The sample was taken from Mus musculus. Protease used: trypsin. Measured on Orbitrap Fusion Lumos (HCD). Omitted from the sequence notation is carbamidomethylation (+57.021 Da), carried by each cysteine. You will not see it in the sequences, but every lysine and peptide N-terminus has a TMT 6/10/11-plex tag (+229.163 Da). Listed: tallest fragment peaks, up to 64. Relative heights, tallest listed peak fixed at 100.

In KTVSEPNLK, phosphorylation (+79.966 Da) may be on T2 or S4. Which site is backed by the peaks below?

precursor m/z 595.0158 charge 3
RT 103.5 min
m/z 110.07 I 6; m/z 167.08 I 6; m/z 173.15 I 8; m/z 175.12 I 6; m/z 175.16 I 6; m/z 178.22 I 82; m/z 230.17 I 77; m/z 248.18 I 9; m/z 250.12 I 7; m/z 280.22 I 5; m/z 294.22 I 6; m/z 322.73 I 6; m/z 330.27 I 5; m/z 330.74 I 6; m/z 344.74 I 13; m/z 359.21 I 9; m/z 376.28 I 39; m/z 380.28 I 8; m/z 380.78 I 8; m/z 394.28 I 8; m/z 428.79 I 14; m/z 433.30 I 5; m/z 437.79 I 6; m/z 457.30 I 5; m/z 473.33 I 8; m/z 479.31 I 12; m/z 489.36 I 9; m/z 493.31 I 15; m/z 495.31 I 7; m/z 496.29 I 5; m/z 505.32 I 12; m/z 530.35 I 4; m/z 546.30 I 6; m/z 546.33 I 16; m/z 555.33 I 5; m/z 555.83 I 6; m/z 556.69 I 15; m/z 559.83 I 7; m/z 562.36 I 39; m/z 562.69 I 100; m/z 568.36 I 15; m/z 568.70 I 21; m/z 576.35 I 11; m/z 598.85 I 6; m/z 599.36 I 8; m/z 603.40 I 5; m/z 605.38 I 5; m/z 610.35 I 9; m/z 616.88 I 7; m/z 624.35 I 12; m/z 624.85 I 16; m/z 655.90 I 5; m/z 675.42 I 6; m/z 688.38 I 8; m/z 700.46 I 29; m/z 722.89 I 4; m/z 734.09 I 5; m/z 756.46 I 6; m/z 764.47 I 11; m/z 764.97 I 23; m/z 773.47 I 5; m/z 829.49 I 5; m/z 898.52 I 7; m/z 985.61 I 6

Agreement with b2^2 at 344.74 and b3^2 at 394.28 is found for S4 but not for T2. So it is S4: KTVS[+79.9663]EPNLK.

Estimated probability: 0.99
Assigned peaks:
230.17 → cleaved tag
294.22 → b1^2
344.74 → b2^2
376.28 → y1
394.28 → b3^2
428.79 → b4-H3PO4^2
489.36 → y2
493.31 → b5-H3PO4^2
562.36 → parent-H3PO4^3
598.85 → b7-H3PO4^2
599.36 → b7-H3PO4^2+i
603.40 → y3
700.46 → y4
829.49 → y5
898.52 → y6-H3PO4
985.61 → b5-H3PO4